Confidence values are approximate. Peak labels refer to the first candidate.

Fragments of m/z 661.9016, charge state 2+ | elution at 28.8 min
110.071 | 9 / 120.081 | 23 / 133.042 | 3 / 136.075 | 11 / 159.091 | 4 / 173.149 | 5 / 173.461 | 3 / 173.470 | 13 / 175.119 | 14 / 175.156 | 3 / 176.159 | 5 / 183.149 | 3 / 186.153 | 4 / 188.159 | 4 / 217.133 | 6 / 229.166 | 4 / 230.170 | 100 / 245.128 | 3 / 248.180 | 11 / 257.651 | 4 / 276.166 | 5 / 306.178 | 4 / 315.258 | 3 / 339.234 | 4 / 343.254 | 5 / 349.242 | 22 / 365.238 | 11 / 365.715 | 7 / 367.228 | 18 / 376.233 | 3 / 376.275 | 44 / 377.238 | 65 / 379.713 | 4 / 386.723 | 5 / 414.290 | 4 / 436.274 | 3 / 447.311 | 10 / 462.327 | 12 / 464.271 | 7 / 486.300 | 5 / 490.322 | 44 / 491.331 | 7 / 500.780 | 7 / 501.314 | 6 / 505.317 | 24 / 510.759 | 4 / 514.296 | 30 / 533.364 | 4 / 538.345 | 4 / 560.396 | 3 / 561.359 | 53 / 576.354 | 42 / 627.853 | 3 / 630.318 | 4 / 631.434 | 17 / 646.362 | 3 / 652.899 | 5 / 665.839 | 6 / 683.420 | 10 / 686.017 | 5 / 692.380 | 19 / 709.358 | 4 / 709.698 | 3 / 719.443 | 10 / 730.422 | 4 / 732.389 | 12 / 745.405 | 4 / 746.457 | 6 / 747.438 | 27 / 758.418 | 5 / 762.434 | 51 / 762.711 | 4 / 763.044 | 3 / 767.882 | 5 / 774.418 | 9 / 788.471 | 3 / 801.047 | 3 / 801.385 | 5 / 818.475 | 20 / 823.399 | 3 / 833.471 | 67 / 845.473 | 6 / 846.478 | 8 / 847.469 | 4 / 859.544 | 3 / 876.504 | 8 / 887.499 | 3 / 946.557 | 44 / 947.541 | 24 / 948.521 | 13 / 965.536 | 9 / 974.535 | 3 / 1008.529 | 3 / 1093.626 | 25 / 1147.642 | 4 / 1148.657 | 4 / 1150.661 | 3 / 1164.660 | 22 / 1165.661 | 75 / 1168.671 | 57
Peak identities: y1 = 376.275; y2 = 505.317; y3 = 576.354; y4 = 762.434; y5 = 833.471; y6 = 946.557; b1 = 377.238; b2 = 490.322; b3 = 561.359; b4 = 747.438; b5 = 818.475; y4-NH3 = 745.405; a1 = 349.242; a2 = 462.327; a3 = 533.364; a4 = 719.443; immonium F = 120.081; immonium W = 159.091; cleaved tag = 230.170
Sequence: [+229.1629]-FIAWAEK[+229.1629]
Match confidence: high
Mods: a TMT 6/10/11-plex tag on the N-terminus and a TMT 6/10/11-plex tag on K7 | Molecular formula: C59[13C]8H101N11[15N]2O14 | Explained intensity: 49% | Bonds covered: 6 of 6 | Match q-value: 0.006 | Observed mass: 1321.789 Da | Order not fixed by the main ion series: none

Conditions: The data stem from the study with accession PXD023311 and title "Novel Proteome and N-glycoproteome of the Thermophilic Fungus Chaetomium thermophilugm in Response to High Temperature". The sample is from Thermochaetoides thermophila. The digest was prepared with trypsin. Run on Q Exactive Plus, fragmented with HCD.